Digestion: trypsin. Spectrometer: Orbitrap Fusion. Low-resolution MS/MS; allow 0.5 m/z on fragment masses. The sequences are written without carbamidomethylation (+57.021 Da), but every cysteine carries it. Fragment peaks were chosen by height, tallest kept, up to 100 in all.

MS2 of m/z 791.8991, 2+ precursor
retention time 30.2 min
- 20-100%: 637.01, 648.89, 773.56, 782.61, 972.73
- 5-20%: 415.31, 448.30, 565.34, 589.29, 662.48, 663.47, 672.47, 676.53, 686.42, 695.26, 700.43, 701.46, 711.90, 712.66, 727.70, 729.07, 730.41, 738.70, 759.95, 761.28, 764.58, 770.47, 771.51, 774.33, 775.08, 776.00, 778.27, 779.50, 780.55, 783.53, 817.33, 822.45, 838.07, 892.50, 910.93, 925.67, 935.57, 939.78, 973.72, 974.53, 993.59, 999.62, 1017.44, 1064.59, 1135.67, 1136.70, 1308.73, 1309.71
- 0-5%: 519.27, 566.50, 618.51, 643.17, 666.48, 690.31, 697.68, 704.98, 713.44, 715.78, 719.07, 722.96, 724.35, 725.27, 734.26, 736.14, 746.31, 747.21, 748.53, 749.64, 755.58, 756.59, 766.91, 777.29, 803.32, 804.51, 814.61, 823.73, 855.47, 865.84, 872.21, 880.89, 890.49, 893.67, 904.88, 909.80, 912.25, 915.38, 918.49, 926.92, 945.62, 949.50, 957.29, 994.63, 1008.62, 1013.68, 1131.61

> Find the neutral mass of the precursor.
Using (m/z − 1.00728) × 2, the mass is 1581.784 Da.

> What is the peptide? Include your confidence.
FYHAELEQLSFAK
How sure: confident
Runners-up: n/a

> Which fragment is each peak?
- 448.30: b3
- 519.27: b4
- 565.34: y5
- 637.01: y11²⁺
- 676.53: y6-NH3
- 761.28: b6
- 822.45: y7
- 890.49: b7
- 935.57: y8
- 1064.59: y9
- 1131.61: b9
- 1135.67: y10
- 1136.70: y10 M+1

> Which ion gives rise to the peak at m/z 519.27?
The identity of the m/z 519.27 peak is b4: the first 4 residues (FYHA), charge 1+.